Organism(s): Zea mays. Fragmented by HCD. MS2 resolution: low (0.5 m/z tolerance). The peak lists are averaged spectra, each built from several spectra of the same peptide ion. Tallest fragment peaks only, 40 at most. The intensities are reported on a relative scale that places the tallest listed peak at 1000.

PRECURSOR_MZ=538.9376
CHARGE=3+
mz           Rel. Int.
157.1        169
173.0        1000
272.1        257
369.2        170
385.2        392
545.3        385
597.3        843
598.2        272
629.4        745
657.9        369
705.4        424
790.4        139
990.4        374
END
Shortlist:
- DGAGGPAVQQHPDLPR | firm
Chemical formula: C68H107N23O23
Share of listed intensity explained: 87%
Stretches of unproven order: D1-G2, A3-G4, P6-A7, Q9-H11, P12-D13, P15-R16
Identified fragments: y2 272.1; y3 385.2; y5 597.3; y8 990.4; y9^2 545.3; y11^2 629.4; y12^2 657.9; b2 173.0; y1-18 157.1; y5 M+1 598.2